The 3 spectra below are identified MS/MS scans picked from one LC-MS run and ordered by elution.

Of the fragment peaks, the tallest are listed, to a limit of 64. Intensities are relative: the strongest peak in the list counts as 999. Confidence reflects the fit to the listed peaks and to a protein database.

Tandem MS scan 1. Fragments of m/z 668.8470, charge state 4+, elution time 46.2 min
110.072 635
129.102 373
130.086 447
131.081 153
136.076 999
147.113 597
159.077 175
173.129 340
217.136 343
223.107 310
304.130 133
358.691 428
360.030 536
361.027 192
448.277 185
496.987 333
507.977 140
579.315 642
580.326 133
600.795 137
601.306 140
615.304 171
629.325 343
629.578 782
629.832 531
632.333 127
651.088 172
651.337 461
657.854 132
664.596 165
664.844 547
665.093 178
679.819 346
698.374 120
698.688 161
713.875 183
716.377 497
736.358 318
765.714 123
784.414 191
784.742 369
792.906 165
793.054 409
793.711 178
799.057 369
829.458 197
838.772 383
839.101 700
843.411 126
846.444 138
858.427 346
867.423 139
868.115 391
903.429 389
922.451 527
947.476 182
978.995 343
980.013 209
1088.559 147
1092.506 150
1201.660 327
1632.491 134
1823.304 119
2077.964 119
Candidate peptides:
  ASYEEVRKEHEILMQLHMSTLK (prob. 99%)
Assigned peaks: immonium Y = 136.076; y20^4 M+1 = 629.578; y20^3 M+1 = 839.101; y5 = 579.315; immonium H = 110.072; y1 = 147.113; y20^4 M+2 = 629.832; b15^2 = 922.451; y6 = 716.377; y21^4 M+1 = 651.337; y1-17 = 130.086; y6^2 = 358.691; y20^3 = 838.772; y1-18 = 129.102; y19^3 M+1 = 784.742; b11^2 = 679.819; b14^2 = 858.427; y20^4 = 629.325; b16^2 = 978.995; y10 = 1201.660; b12^2 = 736.358; y7 = 829.458; y19^3 = 784.414; y4 = 448.277; y12-17^2 = 713.875; b2 = 159.077; y21^4 = 651.088; b10^2 = 615.304; b13^2 = 792.906; p-17^4 = 664.596; b17^3 = 698.688; a2 = 131.081; y9 = 1088.559; y14-18^2 = 846.444; b3-18 = 304.130; y17^3 = 698.374

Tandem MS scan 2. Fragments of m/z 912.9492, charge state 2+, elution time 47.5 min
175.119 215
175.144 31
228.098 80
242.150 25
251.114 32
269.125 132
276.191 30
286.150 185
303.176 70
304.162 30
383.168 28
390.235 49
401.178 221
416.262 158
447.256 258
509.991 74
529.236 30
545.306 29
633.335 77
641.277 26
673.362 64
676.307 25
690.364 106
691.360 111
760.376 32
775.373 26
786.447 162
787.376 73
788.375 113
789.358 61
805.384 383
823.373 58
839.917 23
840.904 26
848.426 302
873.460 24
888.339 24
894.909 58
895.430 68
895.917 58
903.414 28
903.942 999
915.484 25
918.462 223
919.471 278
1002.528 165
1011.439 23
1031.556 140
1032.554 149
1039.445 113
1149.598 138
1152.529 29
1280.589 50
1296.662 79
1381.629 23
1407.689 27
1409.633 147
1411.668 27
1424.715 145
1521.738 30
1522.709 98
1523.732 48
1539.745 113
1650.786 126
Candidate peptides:
  ERDQFFSELQEIQR (prob. 99%)
Assigned peaks: p-18^2 = 903.942; y13^2 = 848.426; b3 = 401.178; y1 = 175.119; b2 = 286.150; y8 = 1002.528; y6 = 786.447; y3 = 416.262; b11 = 1409.633; y11 = 1424.715; y9 = 1149.598; b2-17 = 269.125; b13 = 1650.786; b8 = 1039.445; y12 = 1539.745; b12 = 1522.709; y10 = 1296.662; y2 = 303.176; y5 = 673.362; b6 = 823.373; b10 = 1280.589; b4 = 529.236; y12-18 = 1521.738; y4 = 545.306; b9 = 1152.529; b3-18 = 383.168; y11-17 = 1407.689; internal-LQ = 242.150; b5 = 676.307; y7 = 915.484; y13-17^2 = 839.917; a11 = 1381.629

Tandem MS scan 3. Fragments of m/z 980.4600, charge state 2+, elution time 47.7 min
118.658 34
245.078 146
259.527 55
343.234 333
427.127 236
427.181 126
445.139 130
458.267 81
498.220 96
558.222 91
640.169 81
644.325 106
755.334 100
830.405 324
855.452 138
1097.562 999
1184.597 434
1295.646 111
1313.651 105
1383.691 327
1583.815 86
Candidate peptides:
  EDMSLAQSPGIWGEDPVK at M+1 (prob. 90%)
Assigned peaks: y10 = 1097.562; y11 = 1184.597; y3 = 343.234; y13 = 1383.691; y7 = 830.405; b2 = 245.078; b4-18 = 445.139; y6 = 644.325; b5-18 = 558.222; y15 = 1583.815; y4 = 458.267

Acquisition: This sample is of Homo sapiens origin. Protease used: trypsin. How were the ions fragmented? By HCD.